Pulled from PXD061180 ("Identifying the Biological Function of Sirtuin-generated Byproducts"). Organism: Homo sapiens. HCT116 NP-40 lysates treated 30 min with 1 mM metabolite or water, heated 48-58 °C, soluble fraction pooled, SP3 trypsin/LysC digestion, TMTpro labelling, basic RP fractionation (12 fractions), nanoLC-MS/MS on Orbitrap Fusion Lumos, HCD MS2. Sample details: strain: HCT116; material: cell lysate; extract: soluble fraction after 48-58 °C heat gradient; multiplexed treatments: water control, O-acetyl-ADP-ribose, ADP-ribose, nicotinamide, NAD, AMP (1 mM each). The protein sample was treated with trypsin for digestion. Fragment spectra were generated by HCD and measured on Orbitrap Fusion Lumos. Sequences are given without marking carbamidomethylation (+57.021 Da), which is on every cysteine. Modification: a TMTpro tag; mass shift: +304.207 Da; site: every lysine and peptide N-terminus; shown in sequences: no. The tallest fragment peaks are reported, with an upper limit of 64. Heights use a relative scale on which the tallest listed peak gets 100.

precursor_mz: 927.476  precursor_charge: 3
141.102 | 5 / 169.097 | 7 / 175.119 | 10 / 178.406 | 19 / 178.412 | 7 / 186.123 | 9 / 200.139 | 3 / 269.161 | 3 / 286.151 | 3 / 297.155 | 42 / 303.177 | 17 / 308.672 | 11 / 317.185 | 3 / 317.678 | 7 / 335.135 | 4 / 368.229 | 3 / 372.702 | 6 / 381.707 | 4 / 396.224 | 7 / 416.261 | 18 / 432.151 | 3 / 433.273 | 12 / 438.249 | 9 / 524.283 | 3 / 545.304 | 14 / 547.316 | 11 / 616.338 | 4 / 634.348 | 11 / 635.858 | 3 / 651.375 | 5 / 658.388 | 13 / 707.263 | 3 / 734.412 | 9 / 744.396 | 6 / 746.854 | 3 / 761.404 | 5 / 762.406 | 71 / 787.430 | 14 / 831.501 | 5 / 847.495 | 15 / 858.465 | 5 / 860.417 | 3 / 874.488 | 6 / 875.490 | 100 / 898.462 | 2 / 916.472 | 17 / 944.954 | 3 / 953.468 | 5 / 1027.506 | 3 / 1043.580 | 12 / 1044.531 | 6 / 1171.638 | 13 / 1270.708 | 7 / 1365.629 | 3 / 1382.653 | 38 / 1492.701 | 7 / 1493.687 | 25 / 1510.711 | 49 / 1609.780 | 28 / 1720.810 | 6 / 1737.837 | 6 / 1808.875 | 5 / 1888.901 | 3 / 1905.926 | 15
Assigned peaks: 175.119 [y1 +R], 303.177 [y2 +Q], 416.261 [y3 +I], 545.304 [y4 +E], 658.388 [y5 +L], 787.430 [y6 +E], 916.472 [y7 +E], 1044.531 [y8 +Q], 1382.653 [y12], 1510.711 [y13 +Q], 1609.780 [y14 +V], 1737.837 [y15 +Q], 1808.875 [y16 +A], 1905.926 [y17 +P], 953.468 [y17^2], 433.273 [b1 +Q], 547.316 [b2 +N], 634.348 [b3 +S], 762.406 [b4 +Q], 875.490 [b5 +L], 1043.580 [b7 +PA], 1171.638 [b8 +Q], 1270.708 [b9 +V], 286.151 [y2-NH3], 898.462 [y7-H2O], 1027.506 [y8-NH3], 1365.629 [y12-NH3], 1492.701 [y13-H2O], 1493.687 [y13-NH3], 746.854 [y13-H2O^2], 1720.810 [y15-NH3], 860.417 [y15-H2O^2], 1888.901 [y17-NH3], 944.954 [y17-NH3^2], 616.338 [b3-H2O], 744.396 [b4-H2O], 858.465 [b5-NH3], 734.412 [a4], 847.495 [a5], 141.102 [internal-PA-CO], 169.097 [internal-PA], 297.155 [internal-PAQ], 396.224 [internal-PAQV], 524.283 [internal-PAQVQ]
Ranked matches:
1) QNSQLPAQVQN(-nh3)GPSQEELEIQR - likely, 70%
Precursor neutral mass: 2779.406 Da